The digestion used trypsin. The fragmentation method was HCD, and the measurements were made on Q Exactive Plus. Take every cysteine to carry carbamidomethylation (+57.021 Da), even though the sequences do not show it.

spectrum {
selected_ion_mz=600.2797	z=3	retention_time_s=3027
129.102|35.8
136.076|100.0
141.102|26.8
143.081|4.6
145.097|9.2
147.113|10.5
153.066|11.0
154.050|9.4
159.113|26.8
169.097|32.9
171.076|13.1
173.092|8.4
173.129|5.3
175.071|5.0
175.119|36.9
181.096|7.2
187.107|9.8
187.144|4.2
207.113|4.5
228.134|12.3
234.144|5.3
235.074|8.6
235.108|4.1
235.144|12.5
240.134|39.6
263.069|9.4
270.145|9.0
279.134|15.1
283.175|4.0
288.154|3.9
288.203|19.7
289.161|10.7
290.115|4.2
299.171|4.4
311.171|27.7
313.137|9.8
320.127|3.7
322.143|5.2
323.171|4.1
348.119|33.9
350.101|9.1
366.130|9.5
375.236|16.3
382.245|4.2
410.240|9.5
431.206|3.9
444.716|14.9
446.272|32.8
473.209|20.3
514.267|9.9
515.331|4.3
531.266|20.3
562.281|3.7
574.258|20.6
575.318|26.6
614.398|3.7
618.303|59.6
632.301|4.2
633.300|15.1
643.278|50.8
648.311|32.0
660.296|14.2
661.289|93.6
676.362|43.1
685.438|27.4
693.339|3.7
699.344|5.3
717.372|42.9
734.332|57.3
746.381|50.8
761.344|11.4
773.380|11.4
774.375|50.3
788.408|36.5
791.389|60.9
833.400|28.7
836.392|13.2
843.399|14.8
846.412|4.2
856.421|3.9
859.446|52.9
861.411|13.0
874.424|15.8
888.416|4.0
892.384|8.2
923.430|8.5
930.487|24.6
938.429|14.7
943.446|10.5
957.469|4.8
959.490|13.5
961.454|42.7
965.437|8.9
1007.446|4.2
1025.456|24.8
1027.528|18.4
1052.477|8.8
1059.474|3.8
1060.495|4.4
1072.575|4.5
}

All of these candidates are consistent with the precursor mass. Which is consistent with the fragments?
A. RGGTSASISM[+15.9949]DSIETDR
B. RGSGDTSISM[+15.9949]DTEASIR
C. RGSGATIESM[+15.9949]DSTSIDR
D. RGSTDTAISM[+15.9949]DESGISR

B

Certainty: almost certain, 99%
Annotated peaks: 175.119 = y1, 270.145 = internal SIS-18, 288.154 = internal SIS, 288.203 = y2, 322.143 = b7-18^2, 350.101 = internal SM[+15.9949]D, 375.236 = y3, 431.206 = b9^2, 446.272 = y4, 473.209 = b5, 574.258 = b6, 575.318 = y5, 643.278 = b7-18, 661.289 = b7, 676.362 = y6, 746.381 = a8, 773.380 = y7-18, 774.375 = b8, 791.389 = y7, 843.399 = b9-18, 861.411 = b9, 874.424 = y8-64, 938.429 = y8, 961.454 = y9-64, 1007.446 = y9-18, 1025.456 = y9, 1059.474 = b11-64